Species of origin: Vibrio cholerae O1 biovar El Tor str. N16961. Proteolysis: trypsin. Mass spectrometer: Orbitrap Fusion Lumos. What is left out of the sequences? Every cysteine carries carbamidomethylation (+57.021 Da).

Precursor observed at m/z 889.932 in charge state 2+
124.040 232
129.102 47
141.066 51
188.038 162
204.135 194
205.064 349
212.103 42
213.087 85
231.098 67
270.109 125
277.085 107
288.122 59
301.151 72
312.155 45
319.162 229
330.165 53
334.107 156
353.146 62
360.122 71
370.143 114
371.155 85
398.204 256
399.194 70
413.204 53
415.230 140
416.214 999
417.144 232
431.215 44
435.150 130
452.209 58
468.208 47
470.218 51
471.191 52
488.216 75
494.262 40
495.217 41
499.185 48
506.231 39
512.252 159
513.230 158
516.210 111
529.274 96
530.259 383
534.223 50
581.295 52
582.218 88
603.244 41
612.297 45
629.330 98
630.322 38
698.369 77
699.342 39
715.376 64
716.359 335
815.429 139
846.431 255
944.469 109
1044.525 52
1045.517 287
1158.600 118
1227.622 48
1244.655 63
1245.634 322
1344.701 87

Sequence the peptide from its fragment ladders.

Precursor (2+) at m/z 889.932: neutral mass 1777.849 Da.

y series, C-terminal residue first, counted from water plus a proton (19.018):
y2 204.135: +185.117 = perhaps G + K (order unknown)
y3 319.162: +115.027 = a gap consistent with D
y4 416.214: +97.052 = P
y5 530.259: +114.045 = N
y6 629.330: +99.071 = V
y7 716.359: +87.029 = S
y8 815.429: +99.070 = V
y9 944.469: +129.040 = E
y10 1045.517: +101.048 = T
y11 1158.600: +113.083 = L/I
y12 1245.634: +87.034 = S
y13 1344.701: +99.067 = V
The whole peptide (MH+) lies 434.16 above the last y ion, matching residues left unassigned

The b ladder begins at 1.007 (a proton) and is read from the N-terminus:
b2 205.064: +204.057 = perhaps G + M(+15.99) (order unknown)
b3 334.107: +129.043 = E
b4 435.150: +101.043 = T
b5 534.223: +99.073 = V

Reading, N- to C-terminus: {204.057}ETVSLTEVSVNP{115.027}{185.117} (unresolved stretches are given as masses). I and L are not distinguished.

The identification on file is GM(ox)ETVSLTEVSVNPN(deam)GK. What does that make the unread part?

- GM(ox): calculated 204.057, observed 204.057
- N(deam): calculated 115.027, observed 115.027
- GK: calculated 185.116, observed 185.117
Calculated mass 1777.840 Da; observed 1777.849 Da.

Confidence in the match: near certain, 98%
Labelled peaks: 204.135: y2 | 319.162: y3 | 416.214: y4 | 530.259: y5 | 629.330: y6 | 716.359: y7 | 815.429: y8 | 944.469: y9 | 1045.517: y10 | 1158.600: y11 | 1245.634: y12 | 1344.701: y13 | 205.064: b2 | 334.107: b3 | 435.150: b4 | 534.223: b5 | 129.102: y1-H2O | 301.151: y3-H2O | 398.204: y4-H2O | 513.230: y5-NH3 | 612.297: y6-NH3 | 1227.622: y12-H2O | 141.066: b2-CH4SO | 270.109: b3-CH4SO | 371.155: b4-CH4SO | 417.144: b4-H2O | 516.210: b5-H2O | 603.244: b6-H2O | 506.231: a5 | 212.103: internal NP | 213.087: internal PN(deam) | 231.098: internal ET | 277.085: internal M(ox)E | 312.155: internal ETV-H2O | 330.165: internal ETV | 431.215: internal SLTE